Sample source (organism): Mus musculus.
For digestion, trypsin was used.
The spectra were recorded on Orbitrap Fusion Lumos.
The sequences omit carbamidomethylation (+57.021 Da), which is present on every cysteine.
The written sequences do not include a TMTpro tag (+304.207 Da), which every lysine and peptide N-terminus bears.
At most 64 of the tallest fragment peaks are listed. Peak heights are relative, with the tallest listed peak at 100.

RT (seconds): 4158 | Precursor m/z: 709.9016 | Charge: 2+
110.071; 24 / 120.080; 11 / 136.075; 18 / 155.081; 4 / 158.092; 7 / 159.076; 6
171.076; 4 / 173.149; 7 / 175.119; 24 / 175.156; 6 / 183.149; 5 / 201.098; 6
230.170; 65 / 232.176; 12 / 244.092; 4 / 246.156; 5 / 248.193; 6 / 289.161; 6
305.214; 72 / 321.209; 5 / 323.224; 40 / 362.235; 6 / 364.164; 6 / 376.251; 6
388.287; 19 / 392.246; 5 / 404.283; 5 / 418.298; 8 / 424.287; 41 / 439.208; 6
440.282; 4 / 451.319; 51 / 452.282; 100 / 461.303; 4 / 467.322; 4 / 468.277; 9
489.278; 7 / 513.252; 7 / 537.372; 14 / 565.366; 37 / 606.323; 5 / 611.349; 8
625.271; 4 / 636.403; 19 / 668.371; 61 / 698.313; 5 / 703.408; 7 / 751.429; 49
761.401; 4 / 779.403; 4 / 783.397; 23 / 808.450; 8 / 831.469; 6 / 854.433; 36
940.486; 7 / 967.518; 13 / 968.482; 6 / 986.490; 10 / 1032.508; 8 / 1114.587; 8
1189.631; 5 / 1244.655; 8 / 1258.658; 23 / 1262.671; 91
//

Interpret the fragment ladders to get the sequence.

The precursor ion (m/z 709.9016, charge 2+) has a neutral mass of 1417.789 Da.

Reading the y ions from the C-terminus, with water plus a proton (19.018) as the start:
y1 451.319: +432.301 = K(+304.21)
y2 611.349: +160.030 = C(+57.02)
y3 668.371: +57.022 = G
y4 783.397: +115.026 = D
y5 854.433: +71.036 = A
y6 967.518: +113.085 = L/I
Interval from the last y ion to the full peptide (MH+): 451.28 = F with the terminal +304.21

b series read N-terminus first; origin at a proton (1.007):
b1 452.282: +451.275 = F with the terminal +304.21
b2 565.366: +113.084 = L/I
b3 636.403: +71.037 = A
b4 751.429: +115.026 = D
b5 808.450: +57.021 = G
b6 968.482: +160.032 = C(+57.02)
Delta (MH+ - H2O - last b): 432.30 = K(+304.21)

The matching sequence is FIADGCK, which has a calculated mass of 1417.788 Da. The masses do not tell L from I, so that choice is not read from the ladders.

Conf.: 0.99
Fragment matches:
ion	m/z
y1 +K	451.319
y2 +C	611.349
y3 +G	668.371
y4 +D	783.397
y5 +A	854.433
y6 +I	967.518
b1 +F	452.282
b2 +I	565.366
b3 +A	636.403
b4 +D	751.429
b5 +G	808.450
b6 +C	968.482
a1	424.287
a2	537.372
a6	940.486
int ADG	244.092
F immonium	120.080
cleaved tag	305.214